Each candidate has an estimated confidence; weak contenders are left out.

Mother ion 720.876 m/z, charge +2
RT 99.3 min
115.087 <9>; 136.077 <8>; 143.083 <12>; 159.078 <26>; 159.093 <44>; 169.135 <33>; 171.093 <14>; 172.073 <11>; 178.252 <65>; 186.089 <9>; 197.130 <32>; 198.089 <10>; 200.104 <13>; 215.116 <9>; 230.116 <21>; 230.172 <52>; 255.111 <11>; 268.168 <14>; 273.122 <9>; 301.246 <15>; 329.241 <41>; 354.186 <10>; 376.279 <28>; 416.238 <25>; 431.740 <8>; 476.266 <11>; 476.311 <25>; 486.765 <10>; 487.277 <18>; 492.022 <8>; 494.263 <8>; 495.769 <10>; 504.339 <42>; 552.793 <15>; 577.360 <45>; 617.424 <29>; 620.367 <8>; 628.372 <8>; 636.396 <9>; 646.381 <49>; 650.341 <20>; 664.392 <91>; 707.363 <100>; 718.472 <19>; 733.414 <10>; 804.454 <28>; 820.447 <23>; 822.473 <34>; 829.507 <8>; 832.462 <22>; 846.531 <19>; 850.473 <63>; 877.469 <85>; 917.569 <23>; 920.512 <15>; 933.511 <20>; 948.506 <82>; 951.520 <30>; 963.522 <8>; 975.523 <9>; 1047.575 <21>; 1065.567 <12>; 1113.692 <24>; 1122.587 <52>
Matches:
1. [+229.1629]-VFTSWTGGGAAAS [confident]
Calculated monoisotopic mass: 1439.7248 Da | Bond coverage: 8 of 12 | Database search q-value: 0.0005 | Measured neutral mass: 1439.737 Da | Stretches of unproven order: A10-S13
Peak annotations:
329.241	b1
476.311	b2
577.360	b3
664.392	b4
850.473	b5
951.520	b6
1065.567	b8
1122.587	b9
159.078	y2-H2O
230.116	y3-H2O
646.381	b4-H2O
832.462	b5-H2O
933.511	b6-H2O
301.246	a1
636.396	a4
822.473	a5
172.073	internal GGG
186.089	internal GGA
200.104	internal GAA
273.122	internal TGGG
159.093	Imm-W
230.172	tag ion

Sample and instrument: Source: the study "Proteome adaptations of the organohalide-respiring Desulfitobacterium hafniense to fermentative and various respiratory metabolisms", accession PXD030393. Organism of origin: Desulfitobacterium hafniense DCB-2. Recorded for this sample: strain: DCB-2; material: cells; extract: OFF-Gel peptide fraction; fraction: 04. Digestion: trypsin. Instrument = Orbitrap Fusion Lumos; fragmentation = HCD.